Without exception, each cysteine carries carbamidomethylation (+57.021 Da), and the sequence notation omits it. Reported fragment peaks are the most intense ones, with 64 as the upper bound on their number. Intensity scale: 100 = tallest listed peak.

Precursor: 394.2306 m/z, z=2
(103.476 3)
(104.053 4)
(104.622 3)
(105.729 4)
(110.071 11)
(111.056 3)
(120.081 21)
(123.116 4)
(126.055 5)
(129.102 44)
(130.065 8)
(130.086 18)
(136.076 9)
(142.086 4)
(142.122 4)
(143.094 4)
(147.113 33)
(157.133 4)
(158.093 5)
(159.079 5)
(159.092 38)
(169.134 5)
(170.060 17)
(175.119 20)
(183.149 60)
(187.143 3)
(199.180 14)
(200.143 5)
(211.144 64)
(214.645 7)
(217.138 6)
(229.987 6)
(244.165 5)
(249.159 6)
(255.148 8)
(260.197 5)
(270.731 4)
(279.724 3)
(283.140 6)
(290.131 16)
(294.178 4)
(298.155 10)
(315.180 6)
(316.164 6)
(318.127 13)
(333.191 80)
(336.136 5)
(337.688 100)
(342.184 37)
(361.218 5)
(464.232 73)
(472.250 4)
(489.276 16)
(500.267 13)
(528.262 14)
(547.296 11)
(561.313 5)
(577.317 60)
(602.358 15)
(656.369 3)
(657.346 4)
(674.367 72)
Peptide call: LPTSELK
Confidence: 75%
Alternatives: LPTELSK - 10%; other - 15%
Different peptides fit this precursor.
Neutral mass: 786.447 Da
Labelled peaks for the first candidate:
m/z 147.113: y1+
m/z 260.197: y2+
m/z 577.317: y5+
m/z 674.367: y6+
m/z 337.688: y6++
m/z 211.144: b2+
m/z 528.262: b5+
m/z 129.102: y1-H2O+
m/z 130.086: y1-NH3+
m/z 656.369: y6-H2O+
m/z 657.346: y6-NH3+
m/z 294.178: b3-H2O+
m/z 183.149: a2+
m/z 500.267: a5+
m/z 318.127: internal TSE

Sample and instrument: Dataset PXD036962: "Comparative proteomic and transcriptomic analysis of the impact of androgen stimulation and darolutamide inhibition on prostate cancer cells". Organism of origin: Homo sapiens. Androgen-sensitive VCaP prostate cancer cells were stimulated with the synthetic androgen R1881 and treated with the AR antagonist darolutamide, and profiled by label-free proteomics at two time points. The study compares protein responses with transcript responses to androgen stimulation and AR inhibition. Sample conditions: strain: VCaP; material: prostate cancer cell line. The peptides come from proteins digested with trypsin. Recorded with HCD fragmentation (instrument: Q Exactive Plus).